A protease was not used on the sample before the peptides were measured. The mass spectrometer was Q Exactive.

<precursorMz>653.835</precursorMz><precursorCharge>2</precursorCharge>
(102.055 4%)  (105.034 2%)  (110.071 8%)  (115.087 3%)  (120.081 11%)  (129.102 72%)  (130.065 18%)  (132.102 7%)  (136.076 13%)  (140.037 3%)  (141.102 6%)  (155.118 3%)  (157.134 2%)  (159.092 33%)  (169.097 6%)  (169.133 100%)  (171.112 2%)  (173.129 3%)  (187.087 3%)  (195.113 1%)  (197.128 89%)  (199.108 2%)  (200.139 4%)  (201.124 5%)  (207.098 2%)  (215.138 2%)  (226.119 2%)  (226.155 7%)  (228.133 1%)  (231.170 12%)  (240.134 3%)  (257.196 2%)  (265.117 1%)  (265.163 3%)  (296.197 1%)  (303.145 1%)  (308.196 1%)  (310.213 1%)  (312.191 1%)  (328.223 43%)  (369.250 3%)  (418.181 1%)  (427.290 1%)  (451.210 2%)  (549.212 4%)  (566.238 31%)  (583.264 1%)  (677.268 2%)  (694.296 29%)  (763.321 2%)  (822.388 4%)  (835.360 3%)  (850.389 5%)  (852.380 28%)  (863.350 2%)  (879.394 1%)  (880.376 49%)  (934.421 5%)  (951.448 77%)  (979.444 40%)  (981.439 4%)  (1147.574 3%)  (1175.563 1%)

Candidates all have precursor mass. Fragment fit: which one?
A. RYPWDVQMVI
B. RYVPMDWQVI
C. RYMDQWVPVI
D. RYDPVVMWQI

The answer is C. b and y ions matched in the spectrum: 3 for A, 3 for B, 10 for C and 2 for D.

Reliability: 99%
Explained peaks: {"132.102": "y(1)", "136.076": "Y immonium", "159.092": "W immonium", "231.170": "y(2)", "296.197": "internal VPV", "303.145": "b(2)-NH3", "310.213": "y(3)-H2O", "328.223": "y(3)", "427.290": "y(4)", "451.210": "b(3)", "549.212": "b(4)-NH3", "566.238": "b(4)", "677.268": "b(5)-NH3", "694.296": "b(5)", "852.380": "a(6)", "863.350": "b(6)-NH3", "880.376": "b(6)", "951.448": "a(7)", "979.444": "b(7)", "1147.574": "a(9)", "1175.563": "b(9)"}